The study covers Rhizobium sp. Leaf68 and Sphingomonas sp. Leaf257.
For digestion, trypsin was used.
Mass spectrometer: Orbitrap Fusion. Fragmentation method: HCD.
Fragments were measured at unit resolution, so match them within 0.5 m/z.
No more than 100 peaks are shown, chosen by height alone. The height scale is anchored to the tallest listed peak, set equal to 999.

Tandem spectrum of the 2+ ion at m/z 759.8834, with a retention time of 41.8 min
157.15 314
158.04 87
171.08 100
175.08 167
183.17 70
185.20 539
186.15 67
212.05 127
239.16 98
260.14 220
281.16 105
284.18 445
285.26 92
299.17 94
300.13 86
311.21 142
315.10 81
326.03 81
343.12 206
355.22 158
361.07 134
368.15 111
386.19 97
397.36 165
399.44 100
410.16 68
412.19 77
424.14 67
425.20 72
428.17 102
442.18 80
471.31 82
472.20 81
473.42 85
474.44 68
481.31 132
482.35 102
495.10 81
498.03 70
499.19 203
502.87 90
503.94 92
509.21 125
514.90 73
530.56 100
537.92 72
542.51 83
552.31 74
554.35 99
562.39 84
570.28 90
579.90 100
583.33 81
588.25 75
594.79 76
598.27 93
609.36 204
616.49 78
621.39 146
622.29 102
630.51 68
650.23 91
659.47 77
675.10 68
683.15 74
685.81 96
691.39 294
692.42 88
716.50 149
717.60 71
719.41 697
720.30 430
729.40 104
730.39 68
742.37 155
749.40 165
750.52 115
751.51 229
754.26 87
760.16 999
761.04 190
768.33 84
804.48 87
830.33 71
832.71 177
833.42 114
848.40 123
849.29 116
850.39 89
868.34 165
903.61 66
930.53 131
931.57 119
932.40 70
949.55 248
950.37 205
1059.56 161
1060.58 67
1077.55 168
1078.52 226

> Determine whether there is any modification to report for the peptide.
Yes, as follows: carbamidomethylation on C13.

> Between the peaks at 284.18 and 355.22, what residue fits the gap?
A difference of 71.04 is observed; it matches alanine (A), residue mass 71.04.

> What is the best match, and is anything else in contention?
- AIVASGATEPLSC[Carbamidomethyl]SR, near certain

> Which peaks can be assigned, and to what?
157.15 = a2 or y1-H2O; 175.08 = y1; 185.20 = b2; 284.18 = b3; 355.22 = b4; 471.31 = a6; 481.31 = b6-H2O; 509.21 = y4; 552.31 = b7-H2O; 570.28 = b7; 622.29 = y5; 719.41 = y6; 848.40 = y7; 949.55 = y8; 1077.55 = y10

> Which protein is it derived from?
Amino acid permease (NS258_01210, A0A147IJF5, Sphingomonas sanguinis), residues 302 to 316; the same sequence is also encoded elsewhere (other genes: 2).

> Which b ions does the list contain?
b2, b3, b4 and b7.